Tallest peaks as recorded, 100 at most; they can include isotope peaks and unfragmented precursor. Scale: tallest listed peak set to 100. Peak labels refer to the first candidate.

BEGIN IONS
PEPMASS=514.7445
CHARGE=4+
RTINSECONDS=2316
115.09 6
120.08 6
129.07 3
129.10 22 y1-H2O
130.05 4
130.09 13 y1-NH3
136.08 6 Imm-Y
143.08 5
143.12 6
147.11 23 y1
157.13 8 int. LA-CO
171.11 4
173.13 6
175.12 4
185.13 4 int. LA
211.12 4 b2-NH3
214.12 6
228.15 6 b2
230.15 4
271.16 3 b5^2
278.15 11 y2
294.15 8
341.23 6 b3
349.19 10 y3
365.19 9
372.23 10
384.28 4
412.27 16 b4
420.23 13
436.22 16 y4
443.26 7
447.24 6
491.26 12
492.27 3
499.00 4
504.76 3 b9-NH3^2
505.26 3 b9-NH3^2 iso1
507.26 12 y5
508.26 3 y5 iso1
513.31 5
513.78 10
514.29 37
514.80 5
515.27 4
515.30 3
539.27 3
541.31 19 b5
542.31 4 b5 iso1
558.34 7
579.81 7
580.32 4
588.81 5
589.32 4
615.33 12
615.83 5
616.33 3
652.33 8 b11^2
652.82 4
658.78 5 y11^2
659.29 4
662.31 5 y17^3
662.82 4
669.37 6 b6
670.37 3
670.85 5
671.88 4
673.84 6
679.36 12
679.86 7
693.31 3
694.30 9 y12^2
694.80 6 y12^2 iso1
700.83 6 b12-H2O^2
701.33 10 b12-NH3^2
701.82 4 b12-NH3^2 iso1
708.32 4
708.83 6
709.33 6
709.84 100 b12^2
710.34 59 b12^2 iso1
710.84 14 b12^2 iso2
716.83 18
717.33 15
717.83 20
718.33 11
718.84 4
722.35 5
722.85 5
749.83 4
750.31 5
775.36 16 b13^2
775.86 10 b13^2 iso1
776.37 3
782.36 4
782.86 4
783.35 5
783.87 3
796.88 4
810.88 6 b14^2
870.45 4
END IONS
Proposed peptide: ARLAEQAERYDDMASAMK (75%); ARLAEQAERYDDMAAAM(+15.99)K (15%)
Precursor neutral mass: 2054.949 Da

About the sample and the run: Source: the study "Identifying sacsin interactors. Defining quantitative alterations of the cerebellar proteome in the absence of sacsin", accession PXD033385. The study covers Homo sapiens and Mus musculus. Sample conditions: strain: C57BL/6; material: cerebellum; genotype: wild type; extract: whole tissue lysate (8 M urea); method: Orbitrap Exploris 480. The proteins were cleaved with trypsin. How were the ions fragmented? By HCD.